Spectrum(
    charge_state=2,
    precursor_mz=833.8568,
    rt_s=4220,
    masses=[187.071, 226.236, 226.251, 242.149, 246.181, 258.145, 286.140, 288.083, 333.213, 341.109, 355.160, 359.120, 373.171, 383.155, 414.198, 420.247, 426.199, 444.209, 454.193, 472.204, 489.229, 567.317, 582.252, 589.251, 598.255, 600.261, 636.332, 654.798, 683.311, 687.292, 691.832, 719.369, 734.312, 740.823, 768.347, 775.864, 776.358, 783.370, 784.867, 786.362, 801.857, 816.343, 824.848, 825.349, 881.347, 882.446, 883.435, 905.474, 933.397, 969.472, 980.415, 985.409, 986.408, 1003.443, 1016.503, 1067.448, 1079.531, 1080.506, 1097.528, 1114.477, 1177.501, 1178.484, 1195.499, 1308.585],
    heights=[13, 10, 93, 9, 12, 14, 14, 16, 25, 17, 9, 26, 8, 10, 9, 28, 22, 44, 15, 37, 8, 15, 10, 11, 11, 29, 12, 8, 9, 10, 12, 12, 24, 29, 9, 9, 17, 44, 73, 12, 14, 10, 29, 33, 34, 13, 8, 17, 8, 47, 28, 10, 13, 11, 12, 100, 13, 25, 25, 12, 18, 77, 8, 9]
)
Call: ADDGIQSVM[Oxidation]S[Phospho]FSSVK
Conf.: 98%
Modified residues: oxidation on M9 and phosphorylation on S10; Formula: C66H108N17O29PS; Monoisotopic mass: 1665.6957 Da; Precursor error: +2.0 ppm; Bond coverage: 12 of 14
Fragment assignments: 246.181 [y2] | 333.213 [y3] | 420.247 [y4] | 567.317 [y5] | 734.312 [y6] | 881.347 [y7] | 980.415 [y8] | 1067.448 [y9] | 1195.499 [y10] | 598.255 [y10^2] | 1308.585 [y11] | 654.798 [y11^2] | 683.311 [y12^2] | 740.823 [y13^2] | 187.071 [b2] | 359.120 [b4] | 472.204 [b5] | 600.261 [b6] | 687.292 [b7] | 786.362 [b8] | 933.397 [b9] | 636.332 [y6-H3PO4] | 783.370 [y7-H3PO4] | 882.446 [y8-H3PO4] | 969.472 [y9-H3PO4] | 1003.443 [y9-CH4SO] | 1097.528 [y10-H3PO4] | 1177.501 [y10-H2O] | 1178.484 [y10-NH3] | 589.251 [y10-H2O^2] | 691.832 [y13-H3PO4^2] | 341.109 [b4-H2O] | 454.193 [b5-H2O] | 582.252 [b6-H2O] | 768.347 [b8-H2O] | 444.209 [a5] | 784.867 [precursor-H3PO4^2] | 801.857 [precursor-CH4SO^2] | 824.848 [precursor-H2O^2] | 825.349 [precursor-NH3^2] | 242.149 [internal IQ] | 286.140 [internal DGI] | 288.083 [internal DDG] | 414.198 [internal DGIQ]

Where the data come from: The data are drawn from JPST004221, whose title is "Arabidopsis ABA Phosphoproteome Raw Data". The sample is from Arabidopsis thaliana. The sample: strain: Col-0; genotype: wild type; material: root; treatment: abscisic acid (ABA); dose: 50 µM; time: 0 min; extract: phosphopeptide enrichment (HAMMOC). Protease used: trypsin. Acquisition: HCD on Q Exactive.